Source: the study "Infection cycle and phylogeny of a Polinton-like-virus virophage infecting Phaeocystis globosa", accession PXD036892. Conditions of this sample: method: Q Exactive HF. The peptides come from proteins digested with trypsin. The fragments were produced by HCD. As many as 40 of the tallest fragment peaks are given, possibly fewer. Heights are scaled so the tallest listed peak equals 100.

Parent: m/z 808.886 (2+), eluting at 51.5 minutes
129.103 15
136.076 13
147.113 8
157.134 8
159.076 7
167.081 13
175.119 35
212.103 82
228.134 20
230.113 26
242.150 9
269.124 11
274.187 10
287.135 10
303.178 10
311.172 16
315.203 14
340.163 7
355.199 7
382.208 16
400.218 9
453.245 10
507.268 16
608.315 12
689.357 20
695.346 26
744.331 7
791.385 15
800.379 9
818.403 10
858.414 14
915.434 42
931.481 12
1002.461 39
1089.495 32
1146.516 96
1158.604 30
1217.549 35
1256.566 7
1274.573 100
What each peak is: 175.119 is y1 +R | 303.178 is y2 +Q | 507.268 is y4 +GF | 608.315 is y5 +T | 695.346 is y6 +S | 858.414 is y7 +Y | 915.434 is y8 +G | 1002.461 is y9 +S | 1089.495 is y10 +S | 1146.516 is y11 +G | 1217.549 is y12 +A | 1274.573 is y13 +G | 159.076 is b2 +AS | 230.113 is b3 +A | 400.218 is b5 +LG | 1256.566 is y13-H2O | 212.103 is b3-H2O | 382.208 is b5-H2O | 453.245 is b6-H2O | 800.379 is parent-NH3 2+ | 242.150 is internal-ALG | 136.076 is imm Y
Sequences that fit:
* ASALGAGSSGYSTGFQR (prob. 99%)
Mods: none | Theoretical neutral mass: 1615.7590 Da | Backbone bonds with an ion: 14 of 16 | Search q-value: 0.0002 | Protein: FAD-dependent oxidoreductase domain-containing protein 1 (PANT1444_LOCUS49, A0A7S0DV94) | Location: 67-83 | Precursor neutral mass: 1615.757 Da | Order taken from the database: A1-S2, G14-F15